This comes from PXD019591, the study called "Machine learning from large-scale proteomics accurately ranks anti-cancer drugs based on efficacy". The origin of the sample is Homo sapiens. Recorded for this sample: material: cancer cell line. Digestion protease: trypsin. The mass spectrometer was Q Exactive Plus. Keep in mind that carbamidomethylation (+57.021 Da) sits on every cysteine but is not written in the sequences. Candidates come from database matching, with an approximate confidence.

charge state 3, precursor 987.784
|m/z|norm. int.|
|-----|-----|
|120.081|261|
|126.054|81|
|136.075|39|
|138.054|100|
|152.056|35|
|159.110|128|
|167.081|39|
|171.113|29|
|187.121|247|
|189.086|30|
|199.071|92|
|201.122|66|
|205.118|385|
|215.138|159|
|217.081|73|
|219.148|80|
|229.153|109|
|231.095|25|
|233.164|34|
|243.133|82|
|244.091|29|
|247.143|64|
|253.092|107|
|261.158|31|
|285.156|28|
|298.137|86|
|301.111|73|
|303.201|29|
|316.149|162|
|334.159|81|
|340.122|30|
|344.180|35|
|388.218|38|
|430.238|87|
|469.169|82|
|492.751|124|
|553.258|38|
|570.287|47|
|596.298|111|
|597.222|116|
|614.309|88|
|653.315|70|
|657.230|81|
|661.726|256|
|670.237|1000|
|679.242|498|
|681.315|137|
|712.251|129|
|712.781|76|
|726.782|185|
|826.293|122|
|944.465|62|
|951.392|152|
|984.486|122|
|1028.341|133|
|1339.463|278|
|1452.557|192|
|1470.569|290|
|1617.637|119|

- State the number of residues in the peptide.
  The peptide is 27 residues long.

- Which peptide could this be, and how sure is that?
  HDSEQDNSDNNTIFVQGLGENVTIESV [very strong]

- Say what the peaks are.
  120.081 -> F immonium | 171.113 -> internal GL | 189.086 -> internal SE-CO | 199.071 -> internal SE-H2O | 201.122 -> internal VT | 205.118 -> y2 | 215.138 -> internal TI | 217.081 -> internal SE | 219.148 -> internal FV-CO | 233.164 -> internal IF-CO | 243.133 -> internal IE | 244.091 -> internal QD | 247.143 -> internal FV | 253.092 -> b2 | 261.158 -> internal IF | 285.156 -> internal VQG | 301.111 -> internal GEN | 316.149 -> y3-H2O | 334.159 -> y3 | 340.122 -> b3 | 344.180 -> internal TIE | 469.169 -> b4 | 597.222 -> b5 | 670.237 -> b12-H2O^2 | 679.242 -> b12^2 | 712.251 -> b6 | 726.782 -> b13-H2O^2 | 826.293 -> b7 | 951.392 -> b17^2 | 1028.341 -> b9 | 1339.463 -> b12-H2O | 1452.557 -> b13-H2O | 1470.569 -> b13 | 1617.637 -> b14

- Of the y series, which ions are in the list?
  y2 and y3.

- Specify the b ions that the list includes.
  b2, b3, b4, b5, b6, b7, b9, b12, b13, b14 and b17.